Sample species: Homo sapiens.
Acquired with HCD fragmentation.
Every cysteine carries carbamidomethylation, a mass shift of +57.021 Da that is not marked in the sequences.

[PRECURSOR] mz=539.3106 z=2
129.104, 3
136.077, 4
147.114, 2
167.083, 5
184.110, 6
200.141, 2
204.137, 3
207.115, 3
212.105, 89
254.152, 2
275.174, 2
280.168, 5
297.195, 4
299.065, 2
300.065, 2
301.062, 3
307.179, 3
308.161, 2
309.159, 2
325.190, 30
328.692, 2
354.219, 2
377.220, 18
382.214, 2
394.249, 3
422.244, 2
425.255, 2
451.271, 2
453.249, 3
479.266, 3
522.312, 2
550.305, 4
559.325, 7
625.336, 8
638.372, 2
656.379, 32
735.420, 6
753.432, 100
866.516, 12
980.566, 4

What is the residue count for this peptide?
It has 12 residues.

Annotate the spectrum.
- 147.114: y1
- 204.137: y2
- 275.174: y3
- 559.325: y7
- 280.168: y7(2+)
- 656.379: y8
- 328.692: y8(2+)
- 753.432: y9
- 377.220: y9(2+)
- 866.516: y10
- 980.566: y11
- 212.105: b2
- 325.190: b3
- 422.244: b4
- 129.104: y1-H2O
- 307.179: b3-H2O
- 308.161: b3-NH3
- 184.110: a2
- 297.195: a3
- 394.249: a4
- 309.159: internal PPGG
- 382.214: internal PGGGL
- 453.249: internal PGGGLA
- 479.266: internal PPGGGL

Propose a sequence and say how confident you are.
PNLPPGGGLAGK
Confidence: 0.99

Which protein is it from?
Protein phosphatase 1B (PPM1B, O75688), residues 348 to 359.

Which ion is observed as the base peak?
The peak at m/z 753.432 belongs to y9, i.e. the last 9 residues (PPGGGLAGK), charge 1+.